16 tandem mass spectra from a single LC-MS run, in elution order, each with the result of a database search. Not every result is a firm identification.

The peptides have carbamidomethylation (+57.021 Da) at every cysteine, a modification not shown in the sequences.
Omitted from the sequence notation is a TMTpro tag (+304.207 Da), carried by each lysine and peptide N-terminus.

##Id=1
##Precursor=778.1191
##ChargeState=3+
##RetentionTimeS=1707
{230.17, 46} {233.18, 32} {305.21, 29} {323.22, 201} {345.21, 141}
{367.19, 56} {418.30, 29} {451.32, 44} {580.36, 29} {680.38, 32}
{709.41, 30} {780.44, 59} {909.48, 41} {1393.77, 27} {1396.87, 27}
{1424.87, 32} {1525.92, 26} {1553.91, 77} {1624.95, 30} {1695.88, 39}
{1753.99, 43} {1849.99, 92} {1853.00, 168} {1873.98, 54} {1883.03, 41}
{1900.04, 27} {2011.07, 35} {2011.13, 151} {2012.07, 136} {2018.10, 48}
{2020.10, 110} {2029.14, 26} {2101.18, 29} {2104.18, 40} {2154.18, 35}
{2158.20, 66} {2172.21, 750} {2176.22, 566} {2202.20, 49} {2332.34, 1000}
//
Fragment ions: none made
Plausible peptides: no peptide assigned

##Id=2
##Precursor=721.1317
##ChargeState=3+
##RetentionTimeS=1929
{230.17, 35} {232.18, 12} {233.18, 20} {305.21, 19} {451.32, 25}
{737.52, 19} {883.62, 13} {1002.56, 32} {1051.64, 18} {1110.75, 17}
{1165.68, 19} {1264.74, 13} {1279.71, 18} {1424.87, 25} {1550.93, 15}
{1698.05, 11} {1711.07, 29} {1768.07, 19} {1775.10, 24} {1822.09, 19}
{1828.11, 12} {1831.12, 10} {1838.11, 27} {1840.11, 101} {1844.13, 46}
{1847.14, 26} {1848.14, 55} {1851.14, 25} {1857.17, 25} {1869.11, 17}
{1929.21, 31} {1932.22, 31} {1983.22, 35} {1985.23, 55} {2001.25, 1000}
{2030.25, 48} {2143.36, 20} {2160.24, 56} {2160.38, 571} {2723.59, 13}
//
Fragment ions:
m/z 451.32: y1
m/z 883.62: y2
m/z 1110.75: y4
m/z 1424.87: y7
m/z 737.52: b1
m/z 1051.64: b4
m/z 1165.68: b5
m/z 1711.07: b7
m/z 305.21: intact tag
Plausible peptides:
* KGQENLKK [0.90]
Matched intensity: 7%

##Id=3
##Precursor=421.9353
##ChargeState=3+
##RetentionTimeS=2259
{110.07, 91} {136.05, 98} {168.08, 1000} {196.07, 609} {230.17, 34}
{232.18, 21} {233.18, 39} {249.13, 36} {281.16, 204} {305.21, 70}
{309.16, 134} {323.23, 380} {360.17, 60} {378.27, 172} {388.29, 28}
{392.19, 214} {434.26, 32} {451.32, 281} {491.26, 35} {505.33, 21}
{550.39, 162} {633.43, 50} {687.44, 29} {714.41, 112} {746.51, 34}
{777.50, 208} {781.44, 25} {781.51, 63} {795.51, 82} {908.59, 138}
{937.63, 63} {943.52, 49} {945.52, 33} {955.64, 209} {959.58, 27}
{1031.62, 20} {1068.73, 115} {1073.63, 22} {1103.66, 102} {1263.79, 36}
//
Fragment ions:
m/z 451.32: y1
m/z 550.39: y2
m/z 714.41: b5
m/z 1263.79: precursor
m/z 305.21: intact tag
Plausible peptides:
* SPPAGVK [0.25]

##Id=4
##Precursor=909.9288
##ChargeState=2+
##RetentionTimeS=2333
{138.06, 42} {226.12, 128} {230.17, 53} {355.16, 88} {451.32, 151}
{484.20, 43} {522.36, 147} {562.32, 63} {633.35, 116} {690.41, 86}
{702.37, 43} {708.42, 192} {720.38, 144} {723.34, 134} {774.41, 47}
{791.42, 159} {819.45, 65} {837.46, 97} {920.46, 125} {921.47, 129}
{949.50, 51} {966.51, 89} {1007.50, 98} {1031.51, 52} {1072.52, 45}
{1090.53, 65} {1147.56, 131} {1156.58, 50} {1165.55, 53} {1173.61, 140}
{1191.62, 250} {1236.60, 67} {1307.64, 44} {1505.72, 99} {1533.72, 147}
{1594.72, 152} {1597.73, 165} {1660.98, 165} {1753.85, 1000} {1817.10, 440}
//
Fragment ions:
m/z 723.34: y6
m/z 1165.55: y10
m/z 1147.56: y10-H2O
Plausible peptides:
* M[+15.9949]SDEVVDSNPYSR [0.60]

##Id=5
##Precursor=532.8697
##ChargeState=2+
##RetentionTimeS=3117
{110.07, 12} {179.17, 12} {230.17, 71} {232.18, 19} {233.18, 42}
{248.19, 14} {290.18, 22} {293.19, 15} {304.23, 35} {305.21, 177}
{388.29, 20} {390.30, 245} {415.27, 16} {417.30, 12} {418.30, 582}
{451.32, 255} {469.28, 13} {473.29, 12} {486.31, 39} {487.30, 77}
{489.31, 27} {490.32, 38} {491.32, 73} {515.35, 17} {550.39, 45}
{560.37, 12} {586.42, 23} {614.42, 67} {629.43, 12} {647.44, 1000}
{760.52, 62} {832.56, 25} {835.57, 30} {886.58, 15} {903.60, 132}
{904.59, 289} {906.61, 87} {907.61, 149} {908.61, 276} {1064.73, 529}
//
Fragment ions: none made
Plausible peptides: no confident match

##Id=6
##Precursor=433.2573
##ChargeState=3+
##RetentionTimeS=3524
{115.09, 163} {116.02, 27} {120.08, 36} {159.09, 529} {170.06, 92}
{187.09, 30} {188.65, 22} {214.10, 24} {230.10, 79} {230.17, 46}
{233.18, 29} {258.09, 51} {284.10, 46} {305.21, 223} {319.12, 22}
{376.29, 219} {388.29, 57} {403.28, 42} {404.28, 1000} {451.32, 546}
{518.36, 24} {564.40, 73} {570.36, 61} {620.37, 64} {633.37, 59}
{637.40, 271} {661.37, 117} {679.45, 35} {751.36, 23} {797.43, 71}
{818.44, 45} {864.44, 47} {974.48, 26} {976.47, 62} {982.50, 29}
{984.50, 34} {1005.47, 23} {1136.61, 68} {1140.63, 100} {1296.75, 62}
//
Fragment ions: none made
Plausible peptides: no confident match

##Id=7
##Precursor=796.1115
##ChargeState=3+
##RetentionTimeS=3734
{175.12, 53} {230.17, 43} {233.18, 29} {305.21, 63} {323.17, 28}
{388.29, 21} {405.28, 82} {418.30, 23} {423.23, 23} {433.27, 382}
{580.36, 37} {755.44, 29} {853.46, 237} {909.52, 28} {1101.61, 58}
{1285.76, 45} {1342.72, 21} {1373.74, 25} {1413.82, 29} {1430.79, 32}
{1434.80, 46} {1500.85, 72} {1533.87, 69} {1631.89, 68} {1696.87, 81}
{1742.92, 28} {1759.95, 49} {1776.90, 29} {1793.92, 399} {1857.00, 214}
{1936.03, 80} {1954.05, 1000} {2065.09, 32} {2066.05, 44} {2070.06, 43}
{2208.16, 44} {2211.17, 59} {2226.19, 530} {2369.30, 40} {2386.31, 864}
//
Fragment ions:
m/z 175.12: y1
m/z 423.23: y3
m/z 853.46: y7
m/z 1285.76: y8
m/z 1413.82: y9
m/z 1500.85: y10
m/z 1631.89: y11
m/z 1759.95: y12
m/z 1857.00: y13
m/z 1954.05: y14
m/z 433.27: b1
m/z 755.44: b4
m/z 1533.87: b8
m/z 1742.92: y12-NH3
m/z 1936.03: y14-H2O
m/z 405.28: a1
m/z 2386.31: precursor
m/z 323.17: PPQ internal
m/z 305.21: intact tag
Plausible peptides:
* QPPQMSQKPSFVTFR [0.99]
Matched intensity: 67%
Protein: Plexin-A4 (Plxna4, D3ZES7)

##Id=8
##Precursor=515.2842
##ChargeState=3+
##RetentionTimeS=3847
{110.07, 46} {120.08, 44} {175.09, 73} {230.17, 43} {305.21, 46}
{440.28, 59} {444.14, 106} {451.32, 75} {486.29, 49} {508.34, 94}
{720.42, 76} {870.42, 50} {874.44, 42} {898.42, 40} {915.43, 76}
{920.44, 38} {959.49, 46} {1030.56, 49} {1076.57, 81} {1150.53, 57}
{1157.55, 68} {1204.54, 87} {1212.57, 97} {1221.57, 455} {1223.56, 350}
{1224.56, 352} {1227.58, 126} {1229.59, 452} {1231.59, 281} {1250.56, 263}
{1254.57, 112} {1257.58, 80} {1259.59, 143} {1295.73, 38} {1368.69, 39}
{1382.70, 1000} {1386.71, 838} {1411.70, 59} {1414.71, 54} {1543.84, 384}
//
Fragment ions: none made
Plausible peptides: not identified

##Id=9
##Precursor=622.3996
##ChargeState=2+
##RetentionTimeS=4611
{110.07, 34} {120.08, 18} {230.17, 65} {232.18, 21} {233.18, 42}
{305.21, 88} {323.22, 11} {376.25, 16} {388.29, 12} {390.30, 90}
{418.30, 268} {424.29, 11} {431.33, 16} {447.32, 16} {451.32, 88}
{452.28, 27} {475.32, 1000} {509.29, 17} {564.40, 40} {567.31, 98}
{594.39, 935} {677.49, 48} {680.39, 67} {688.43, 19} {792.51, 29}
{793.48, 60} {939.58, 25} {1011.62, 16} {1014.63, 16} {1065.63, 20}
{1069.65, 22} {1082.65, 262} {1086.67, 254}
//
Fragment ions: none made
Plausible peptides: unassigned

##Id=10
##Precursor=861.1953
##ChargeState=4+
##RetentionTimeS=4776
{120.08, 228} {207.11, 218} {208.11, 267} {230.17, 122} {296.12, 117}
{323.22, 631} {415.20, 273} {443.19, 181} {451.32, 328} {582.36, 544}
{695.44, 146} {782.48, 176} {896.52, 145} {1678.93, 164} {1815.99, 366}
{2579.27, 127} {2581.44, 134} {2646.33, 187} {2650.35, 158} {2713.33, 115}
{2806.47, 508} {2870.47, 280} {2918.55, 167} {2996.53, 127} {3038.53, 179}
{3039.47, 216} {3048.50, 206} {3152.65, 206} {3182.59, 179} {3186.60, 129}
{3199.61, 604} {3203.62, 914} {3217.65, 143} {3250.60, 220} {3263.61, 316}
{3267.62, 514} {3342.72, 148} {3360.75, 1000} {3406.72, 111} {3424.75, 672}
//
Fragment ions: none made
Plausible peptides: not identified

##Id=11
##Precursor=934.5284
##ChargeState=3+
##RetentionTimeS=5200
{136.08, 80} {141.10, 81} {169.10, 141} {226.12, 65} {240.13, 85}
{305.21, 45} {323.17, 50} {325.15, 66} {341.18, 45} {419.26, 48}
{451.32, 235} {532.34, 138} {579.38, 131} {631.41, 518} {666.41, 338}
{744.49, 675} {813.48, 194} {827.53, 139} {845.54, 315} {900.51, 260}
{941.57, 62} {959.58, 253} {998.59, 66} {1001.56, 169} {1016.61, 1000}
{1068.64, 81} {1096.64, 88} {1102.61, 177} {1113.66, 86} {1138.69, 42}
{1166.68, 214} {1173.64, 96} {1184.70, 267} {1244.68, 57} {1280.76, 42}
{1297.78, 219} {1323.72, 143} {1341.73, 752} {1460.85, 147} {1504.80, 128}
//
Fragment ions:
m/z 451.32: y1
m/z 579.38: y2
m/z 666.41: y3
m/z 813.48: y4
m/z 900.51: y5
m/z 1001.56: y6
m/z 1102.61: y7
m/z 1173.64: y8
m/z 1244.68: y9
m/z 1341.73: y10
m/z 1504.80: y11
m/z 419.26: b1
m/z 532.34: b2
m/z 631.41: b3
m/z 744.49: b4
m/z 845.54: b5
m/z 959.58: b6
m/z 1016.61: b7
m/z 1113.66: b8
m/z 1184.70: b9
m/z 1297.78: b10
m/z 1460.85: b11
m/z 1323.72: y10-H2O
m/z 827.53: b5-H2O
m/z 941.57: b6-H2O
m/z 998.59: b7-H2O
m/z 1096.64: b8-NH3
m/z 1166.68: b9-H2O
m/z 1280.76: b10-NH3
m/z 141.10: PA-CO internal
m/z 169.10: PA internal
m/z 226.12: GPA internal
m/z 240.13: PAA internal
m/z 341.18: PAAT internal
m/z 136.08: imm. Y
m/z 305.21: intact tag
Plausible peptides:
* NLVLTNGPALYPAATTSFSQK [0.99]
Matched intensity: 97%
Protein: Family with sequence similarity 163, member B (Fam163b, D3Z988)

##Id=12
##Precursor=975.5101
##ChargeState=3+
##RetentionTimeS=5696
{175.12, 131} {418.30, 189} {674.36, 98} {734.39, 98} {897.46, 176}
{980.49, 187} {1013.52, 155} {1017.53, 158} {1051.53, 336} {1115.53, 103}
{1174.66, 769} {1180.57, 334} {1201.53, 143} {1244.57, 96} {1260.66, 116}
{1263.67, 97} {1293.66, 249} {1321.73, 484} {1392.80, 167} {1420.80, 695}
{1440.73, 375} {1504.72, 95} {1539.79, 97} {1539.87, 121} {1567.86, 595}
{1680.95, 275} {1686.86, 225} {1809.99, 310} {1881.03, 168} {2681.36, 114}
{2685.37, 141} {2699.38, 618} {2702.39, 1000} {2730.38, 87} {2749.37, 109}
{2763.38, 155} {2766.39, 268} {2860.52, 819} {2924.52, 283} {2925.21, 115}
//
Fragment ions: none made
Plausible peptides: unknown

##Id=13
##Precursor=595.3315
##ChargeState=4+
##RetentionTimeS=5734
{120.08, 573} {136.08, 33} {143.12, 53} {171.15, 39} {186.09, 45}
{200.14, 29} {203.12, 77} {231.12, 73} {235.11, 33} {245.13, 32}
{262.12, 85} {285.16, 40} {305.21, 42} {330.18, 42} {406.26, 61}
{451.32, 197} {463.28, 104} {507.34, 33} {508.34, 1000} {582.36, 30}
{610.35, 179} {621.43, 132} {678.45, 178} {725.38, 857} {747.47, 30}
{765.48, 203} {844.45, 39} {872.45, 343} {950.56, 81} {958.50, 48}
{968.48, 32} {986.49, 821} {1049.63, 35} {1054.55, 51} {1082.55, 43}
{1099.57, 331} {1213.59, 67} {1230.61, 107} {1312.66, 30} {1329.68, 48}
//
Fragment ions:
m/z 451.32: y1
m/z 508.34: y2
m/z 621.43: y3
m/z 678.45: y4
m/z 765.48: y5
m/z 950.56: y7
m/z 1049.63: y8
m/z 406.26: b1
m/z 463.28: b2
m/z 610.35: b3
m/z 725.38: b4
m/z 872.45: b5
m/z 986.49: b6
m/z 1099.57: b7
m/z 1230.61: b8
m/z 1329.68: b9
m/z 747.47: y5-H2O
m/z 968.48: b6-H2O
m/z 1082.55: b7-NH3
m/z 1213.59: b8-NH3
m/z 1312.66: b9-NH3
m/z 582.36: a3
m/z 844.45: a5
m/z 958.50: a6
m/z 186.09: GQ internal
m/z 203.12: MV-CO internal
m/z 231.12: MV internal
m/z 245.13: IM internal
m/z 262.12: FN internal
m/z 285.16: VGQ internal
m/z 330.18: MVV internal
m/z 120.08: imm. F
m/z 305.21: intact tag
Plausible peptides:
* TGFDFNIMVVGQSGLGK [0.99]
Matched intensity: 96%

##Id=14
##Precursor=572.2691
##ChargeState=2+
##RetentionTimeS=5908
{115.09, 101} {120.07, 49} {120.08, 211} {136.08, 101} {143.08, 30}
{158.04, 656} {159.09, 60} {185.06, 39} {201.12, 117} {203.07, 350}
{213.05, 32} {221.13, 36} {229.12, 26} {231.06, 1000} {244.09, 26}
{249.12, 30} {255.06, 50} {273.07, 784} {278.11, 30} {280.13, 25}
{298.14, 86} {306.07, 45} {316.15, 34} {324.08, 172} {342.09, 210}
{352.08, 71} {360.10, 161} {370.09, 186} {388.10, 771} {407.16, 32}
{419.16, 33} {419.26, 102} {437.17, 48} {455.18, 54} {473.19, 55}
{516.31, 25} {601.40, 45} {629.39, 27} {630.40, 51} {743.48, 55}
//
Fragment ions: none made
Plausible peptides: none found

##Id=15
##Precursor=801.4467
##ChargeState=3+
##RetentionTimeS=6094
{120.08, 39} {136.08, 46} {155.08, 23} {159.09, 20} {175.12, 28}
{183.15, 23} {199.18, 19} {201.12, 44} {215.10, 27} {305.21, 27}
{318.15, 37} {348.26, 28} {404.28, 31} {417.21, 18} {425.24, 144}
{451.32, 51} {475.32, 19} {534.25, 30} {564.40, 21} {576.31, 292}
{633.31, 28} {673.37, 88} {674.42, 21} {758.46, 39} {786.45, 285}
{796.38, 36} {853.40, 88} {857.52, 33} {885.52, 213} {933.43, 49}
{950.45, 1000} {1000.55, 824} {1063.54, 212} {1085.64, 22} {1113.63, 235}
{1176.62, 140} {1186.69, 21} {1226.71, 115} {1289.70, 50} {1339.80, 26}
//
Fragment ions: none made
Plausible peptides: no peptide assigned

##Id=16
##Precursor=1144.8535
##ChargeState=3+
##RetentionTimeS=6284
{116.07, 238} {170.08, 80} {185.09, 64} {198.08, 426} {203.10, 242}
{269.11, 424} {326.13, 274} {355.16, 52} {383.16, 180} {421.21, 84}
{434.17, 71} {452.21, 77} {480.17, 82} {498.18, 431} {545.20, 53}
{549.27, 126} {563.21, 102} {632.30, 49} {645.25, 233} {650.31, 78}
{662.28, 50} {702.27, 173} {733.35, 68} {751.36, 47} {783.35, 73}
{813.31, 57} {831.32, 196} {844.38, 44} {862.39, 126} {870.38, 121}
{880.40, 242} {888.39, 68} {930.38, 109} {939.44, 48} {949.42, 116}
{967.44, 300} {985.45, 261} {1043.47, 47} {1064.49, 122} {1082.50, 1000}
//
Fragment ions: none made
Plausible peptides: no reliable match

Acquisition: The sample analysed here came from Rattus norvegicus. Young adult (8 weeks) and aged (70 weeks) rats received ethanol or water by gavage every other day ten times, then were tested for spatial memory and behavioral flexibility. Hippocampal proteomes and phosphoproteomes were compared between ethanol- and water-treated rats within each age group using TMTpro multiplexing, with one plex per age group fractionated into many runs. Conditions of this sample: material: hippocampus; time: aged (70 weeks old at start); tmt mix: ethanol gavage and water gavage rats; fraction: 5. Proteolysis: trypsin. Acquisition instrument: Q Exactive HF.